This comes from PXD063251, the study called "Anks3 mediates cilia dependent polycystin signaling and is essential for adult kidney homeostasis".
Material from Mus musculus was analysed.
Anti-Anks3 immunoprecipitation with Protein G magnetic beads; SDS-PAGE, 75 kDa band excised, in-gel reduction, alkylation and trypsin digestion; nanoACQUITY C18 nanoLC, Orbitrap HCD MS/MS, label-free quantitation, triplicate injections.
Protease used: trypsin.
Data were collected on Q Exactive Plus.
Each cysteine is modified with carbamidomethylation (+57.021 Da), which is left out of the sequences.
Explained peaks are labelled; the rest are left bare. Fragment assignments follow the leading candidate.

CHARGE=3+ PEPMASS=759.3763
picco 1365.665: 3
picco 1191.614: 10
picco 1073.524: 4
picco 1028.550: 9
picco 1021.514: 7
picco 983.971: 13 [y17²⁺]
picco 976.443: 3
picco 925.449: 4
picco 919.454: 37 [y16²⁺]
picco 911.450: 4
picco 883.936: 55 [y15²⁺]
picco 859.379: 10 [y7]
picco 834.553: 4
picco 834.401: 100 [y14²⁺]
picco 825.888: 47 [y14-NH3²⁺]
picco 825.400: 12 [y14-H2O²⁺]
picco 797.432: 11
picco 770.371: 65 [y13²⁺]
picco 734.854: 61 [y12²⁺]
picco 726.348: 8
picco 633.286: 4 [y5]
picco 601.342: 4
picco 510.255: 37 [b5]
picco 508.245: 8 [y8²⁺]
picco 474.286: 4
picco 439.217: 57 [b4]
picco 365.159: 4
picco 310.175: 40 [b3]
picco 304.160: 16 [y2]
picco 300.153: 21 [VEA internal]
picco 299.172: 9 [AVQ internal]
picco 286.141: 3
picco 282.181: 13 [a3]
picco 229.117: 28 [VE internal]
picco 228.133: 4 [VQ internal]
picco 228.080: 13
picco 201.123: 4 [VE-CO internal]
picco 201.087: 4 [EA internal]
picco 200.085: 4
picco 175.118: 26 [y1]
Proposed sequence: [Gln->pyro-Glu]-QVVEAVQAPVQERPEAEEER
Probability correct: 99%
Could also be: nothing close
Modified residues: cyclisation to pyroglutamate on the N-terminus
Molecular formula: C96H154N28O36
Mass error: -0.4 ppm
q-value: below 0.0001
Source protein: Ladinin-1 (Lad1, P57016)
Position in protein: 98-117
Neutral mass: 2275.107 Da